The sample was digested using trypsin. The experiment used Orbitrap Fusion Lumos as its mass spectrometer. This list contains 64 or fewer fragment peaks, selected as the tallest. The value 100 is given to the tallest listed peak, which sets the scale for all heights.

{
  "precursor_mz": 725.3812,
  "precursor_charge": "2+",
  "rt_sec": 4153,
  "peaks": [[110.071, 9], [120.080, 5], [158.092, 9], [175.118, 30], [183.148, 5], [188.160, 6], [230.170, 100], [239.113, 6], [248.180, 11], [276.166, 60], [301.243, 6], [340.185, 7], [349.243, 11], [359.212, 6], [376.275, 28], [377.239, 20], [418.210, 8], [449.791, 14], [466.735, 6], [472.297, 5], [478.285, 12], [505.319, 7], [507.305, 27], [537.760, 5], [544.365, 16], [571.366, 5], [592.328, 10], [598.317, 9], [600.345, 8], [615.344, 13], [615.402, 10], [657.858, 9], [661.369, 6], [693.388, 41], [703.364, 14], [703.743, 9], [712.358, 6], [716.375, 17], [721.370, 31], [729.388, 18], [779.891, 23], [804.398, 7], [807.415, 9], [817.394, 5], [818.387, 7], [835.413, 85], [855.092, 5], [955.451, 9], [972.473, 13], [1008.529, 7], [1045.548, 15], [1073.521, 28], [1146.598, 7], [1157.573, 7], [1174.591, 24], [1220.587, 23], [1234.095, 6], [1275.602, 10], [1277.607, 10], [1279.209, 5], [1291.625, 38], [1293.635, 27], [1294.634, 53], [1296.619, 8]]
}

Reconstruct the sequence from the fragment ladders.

The precursor ion at m/z 725.3812 carries charge 2+, so its neutral mass is 1448.748 Da.

y ladder, starting at 19.018 for water plus a proton, read from the C-terminus:
y1 175.118: +156.100 = R
y2 276.166: +101.048 = T
y(n) 615.344: +339.178 = a gap, left open
y(n) 729.388: +114.044 = N
y(n) 972.473: +243.085 = a gap that fits D + Q, or E + N, or G + W (order open)
y(n) 1073.521: +101.048 = T
End of the y ladder to MH+: 376.23 = F with the terminal +229.16

b series, reading in from the N-terminus, initial value a proton (1.007):
b1 377.239: +376.232 = F with the terminal +229.16
b2 478.285: +101.046 = T
b3 592.328: +114.043 = N
b4 721.370: +129.042 = E
b5 835.413: +114.043 = N
b7 1045.548: +210.135 = a gap that fits L/I + P (order open)
b8 1174.591: +129.043 = E
Going from the last b ion to the whole peptide (MH+ minus water): 257.15 = a gap that fits R + T (order open)

What the steps support is (+229.16)-FTNEN[210.135]ETR; they leave the rest open.

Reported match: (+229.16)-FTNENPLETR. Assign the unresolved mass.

210.135 = PL (calculated 210.137)
The whole peptide comes to 1448.746 Da, against 1448.748 measured.

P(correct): 0.99
Ions assigned:
120.08: imm(F)
158.09: y1-NH3
175.12: y1
230.17: cleaved tag
276.17: y2
340.19: internal PLE
349.24: a1
377.24: b1
478.29: b2
592.33: b3
598.32: y5-NH3
615.34: y5
703.36: b4-H2O
712.36: y6-NH3
716.38: p-H2O^2
721.37: b4
729.39: y6
807.42: a5
817.39: b5-H2O
818.39: b5-NH3
835.41: b5
955.45: y8-NH3
972.47: y8
1045.55: b7
1073.52: y9
1146.60: a8
1157.57: b8-NH3
1174.59: b8